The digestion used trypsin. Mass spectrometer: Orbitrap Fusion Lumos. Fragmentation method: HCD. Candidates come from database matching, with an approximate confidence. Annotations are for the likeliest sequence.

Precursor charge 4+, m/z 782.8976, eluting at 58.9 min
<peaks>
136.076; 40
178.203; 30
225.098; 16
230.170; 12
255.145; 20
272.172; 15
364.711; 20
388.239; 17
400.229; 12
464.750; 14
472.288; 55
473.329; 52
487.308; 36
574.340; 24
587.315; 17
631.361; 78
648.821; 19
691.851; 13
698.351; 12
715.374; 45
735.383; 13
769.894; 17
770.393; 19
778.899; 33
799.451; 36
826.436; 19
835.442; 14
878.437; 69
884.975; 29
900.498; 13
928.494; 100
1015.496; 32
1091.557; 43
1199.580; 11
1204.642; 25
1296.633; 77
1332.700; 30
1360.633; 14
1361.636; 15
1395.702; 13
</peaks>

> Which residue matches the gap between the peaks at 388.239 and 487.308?
Spacing 99.069 -> valine (V), residue mass 99.068.

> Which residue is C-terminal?
Arginine, R.

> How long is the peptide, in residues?
Residues: 26.

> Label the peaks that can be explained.
y2 +PR 272.172 | y4 +SL 472.288 | y5 +D 587.315 | y6 +Q 715.374 | y7 +Y 878.437 | y8 +H 1015.496 | y11 +PTM[+15.9949] 1360.633 | b2 +[+229.1629]-SA 388.239 | b3 +V 487.308 | b4 +S 574.340 | b5 +G 631.361 | b7 +PA 799.451 | b8 +E 928.494 | b9 +Y 1091.557 | b10 +L 1204.642 | b11 +Q 1332.700 | b12++ +H 735.383 | b13++ +S 778.899 | b14++ +I 835.442 | b15++ +V 884.975 | y2-NH3 255.145 | y6-NH3 698.351 | y10-CH4SO 1199.580 | y11-CH4SO 1296.633 | y12-CH4SO 1395.702 | b13-H2O++ 769.894 | b13-NH3++ 770.393 | b14-H2O++ 826.436 | a8 900.498 | int. HS 225.098 | imm(Y) 136.076 | cleaved tag 230.170 | y11 13C 1361.636

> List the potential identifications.
[+229.1629]-SAVSGPAEYLQHSIVPTM[+15.9949]HYQDSLPR
Match confidence: 0.95

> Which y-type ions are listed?
y2, y4, y5, y6, y7, y8 and y11.

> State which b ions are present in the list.
b2, b3, b4, b5, b7, b8, b9, b10, b11, b12, b13, b14 and b15.

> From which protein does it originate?
Carnitine O-palmitoyltransferase 2, mitochondrial (Cpt2, P52825), residues 26 to 51.